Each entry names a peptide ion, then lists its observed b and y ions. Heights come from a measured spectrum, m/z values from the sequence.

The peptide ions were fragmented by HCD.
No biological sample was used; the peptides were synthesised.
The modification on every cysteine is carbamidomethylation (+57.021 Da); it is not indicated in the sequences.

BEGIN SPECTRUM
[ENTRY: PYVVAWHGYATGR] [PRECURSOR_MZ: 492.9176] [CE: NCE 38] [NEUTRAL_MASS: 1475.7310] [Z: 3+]
Product m/z	Relative %	annotation
175.119	33	y1
232.140	5	y2
261.123	40	b2
333.188	6	y3
360.192	13	b3
381.188	63	y7++
404.225	13	y4
459.260	3	b4
474.228	9	y8++
509.746	12	y9++
559.281	11	y10++
567.289	22	y5
608.815	4	y11++
624.310	100	y6
761.369	53	y7
947.448	19	y8
1018.485	22	y9
1117.554	11	y10
END SPECTRUM

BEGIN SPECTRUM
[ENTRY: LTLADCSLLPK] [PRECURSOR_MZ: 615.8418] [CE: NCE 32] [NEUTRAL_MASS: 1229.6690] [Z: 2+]
Product m/z	Relative %	annotation
147.113	9	y1
215.139	68	b2
244.166	92	y2
328.223	5	b3
357.250	23	y3
359.202	1	y6++
399.260	4	b4
416.715	2	y7++
452.234	3	y8++
470.334	4	y4
508.776	9	y9++
514.287	2	b5
557.366	9	y5
559.300	2	y10++
674.318	1	b6
717.396	25	y6
761.350	3	b7
832.423	63	y7
874.434	3	b8
903.460	100	y8
987.518	1	b9
1016.544	67	y9
1117.592	18	y10
END SPECTRUM

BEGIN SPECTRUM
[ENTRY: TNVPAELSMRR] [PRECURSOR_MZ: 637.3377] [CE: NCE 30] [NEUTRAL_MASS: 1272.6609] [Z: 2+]
Product m/z	Relative %	annotation
175.119	22	y1
216.098	96	b2
315.166	15	b3
331.692	5	y5++
480.258	100	y8++
529.792	21	y9++
549.293	4	y4
586.814	6	y10++
612.299	4	b6
662.377	10	y5
725.383	1	b7
791.419	1	y6
862.456	4	y7
959.509	53	y8
1099.556	12	b10
END SPECTRUM

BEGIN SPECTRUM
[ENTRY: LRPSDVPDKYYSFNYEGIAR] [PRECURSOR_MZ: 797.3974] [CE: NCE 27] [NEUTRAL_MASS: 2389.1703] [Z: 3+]
Product m/z	Relative %	annotation
175.119	8	y1
246.156	8	y2
270.192	25	b2
334.690	1	b6++
359.240	2	y3
383.216	1	b7++
416.262	20	y4
504.777	8	b9++
528.759	1	y9++
545.304	18	y5
569.304	50	b5
586.309	58	b10++
610.291	2	y10++
667.841	38	b11++
668.373	100	b6
691.822	6	y11++
708.367	28	y6
711.357	11	b12++
755.870	16	y12++
784.891	9	b13++
822.410	38	y7
841.912	8	b14++
861.910	15	y14++
880.452	38	b8
911.444	24	y15++
923.444	3	b15++
969.479	37	y8
987.965	5	b16++
1008.547	24	b9
1016.476	2	b17++
1056.511	75	y9
1061.000	15	y18++
1073.018	3	b18++
1108.537	2	b19++
1171.611	5	b10
1219.574	53	y10
1334.674	2	b11
1382.638	21	y11
END SPECTRUM

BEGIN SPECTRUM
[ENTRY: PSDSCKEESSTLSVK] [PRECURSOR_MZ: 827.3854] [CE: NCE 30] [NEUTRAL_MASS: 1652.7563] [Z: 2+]
Product m/z	Relative %	annotation
147.113	43	y1
246.181	19	y2
300.119	22	b3
333.213	75	y3
675.277	15	b6
677.830	28	y12++
721.409	25	y7
735.343	23	y13++
778.859	100	y14++
850.452	25	y8
979.494	67	y9
1107.589	18	y10
1321.558	18	b12
1354.652	16	y12
END SPECTRUM

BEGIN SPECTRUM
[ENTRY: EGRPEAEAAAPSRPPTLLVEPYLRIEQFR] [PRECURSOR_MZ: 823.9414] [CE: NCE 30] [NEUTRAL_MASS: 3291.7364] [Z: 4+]
Product m/z	Relative %	annotation
175.119	11	y1
322.187	2	y2
343.172	20	b3
420.696	4	b8++
450.246	6	y3
456.215	4	b9++
569.268	5	b5
611.341	100	y9++
657.707	6	y16+++
661.826	34	b13++
692.373	4	y5
769.348	9	b7
771.102	5	y19+++
842.139	23	y22+++
865.945	11	b17++
867.798	4	b24+++
885.154	7	y23+++
908.833	11	y24+++
911.422	7	b9
922.487	12	b18++
948.507	8	b26+++
972.021	9	b19++
982.459	11	b10
984.198	26	y26+++
986.057	41	y16++
1036.542	55	b20++
1040.216	13	b28+++
END SPECTRUM

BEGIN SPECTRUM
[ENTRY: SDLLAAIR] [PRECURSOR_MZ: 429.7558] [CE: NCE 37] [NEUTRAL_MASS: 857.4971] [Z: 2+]
Product m/z	Relative %	annotation
175.119	43	y1
203.066	25	b2
272.184	2	y5++
288.203	6	y2
316.150	10	b3
359.240	16	y3
429.234	1	b4
430.277	100	y4
543.361	55	y5
656.445	19	y6
771.472	2	y7
END SPECTRUM

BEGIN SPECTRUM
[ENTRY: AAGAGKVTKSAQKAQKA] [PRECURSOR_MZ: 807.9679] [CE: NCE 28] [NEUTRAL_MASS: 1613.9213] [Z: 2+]
Product m/z	Relative %	annotation
218.150	10	y2
346.208	4	y3
417.246	9	y4
456.257	12	b6
555.325	22	b7
635.367	8	b14++
644.391	4	y12++
656.373	8	b8
672.902	8	y13++
673.399	6	y6
699.397	42	b15++
708.420	8	y14++
736.931	10	y15++
744.436	5	y7
763.444	100	b16++
772.449	11	y16++
784.468	6	b9
831.468	8	y8
942.537	5	b11
959.563	5	y9
1060.611	15	y10
1070.595	8	b12
1159.679	11	y11
1198.690	9	b13
1269.727	10	b14
1397.786	5	b15
END SPECTRUM

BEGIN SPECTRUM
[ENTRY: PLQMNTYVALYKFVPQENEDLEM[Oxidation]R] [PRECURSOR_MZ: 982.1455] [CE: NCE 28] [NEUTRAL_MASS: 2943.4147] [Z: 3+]
Product m/z	Relative %	annotation
175.119	4	y1
211.144	17	b2
322.154	3	y2
339.203	36	b3
470.243	4	b4
564.281	7	y4
584.286	4	b5
638.777	33	y10++
685.334	4	b6
688.312	5	y11++
785.410	24	b13++
825.893	9	y13++
834.945	22	b14++
848.397	6	b7
907.425	5	y14++
922.393	7	y7
947.466	9	b8
963.967	5	y15++
999.485	15	y16++
1018.503	10	b9
1049.020	11	y17++
1051.436	4	y8
1130.551	7	y18++
1131.587	13	b10
1181.075	7	y19++
1238.097	13	y20++
1276.547	100	y10
1294.650	12	b11
1303.617	19	y21++
1367.646	13	y22++
1375.616	9	y11
1522.684	11	y12
1668.882	5	b14
END SPECTRUM

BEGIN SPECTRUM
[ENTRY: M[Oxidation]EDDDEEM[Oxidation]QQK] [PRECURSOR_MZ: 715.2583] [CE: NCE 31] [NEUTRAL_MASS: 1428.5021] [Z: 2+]
Product m/z	Relative %	annotation
147.113	30	y1
277.085	88	b2
392.112	25	b3
403.230	20	y3
550.265	59	y4
679.308	28	y5
808.351	23	y6
923.378	57	y7
1038.404	92	y8
1153.431	100	y9
END SPECTRUM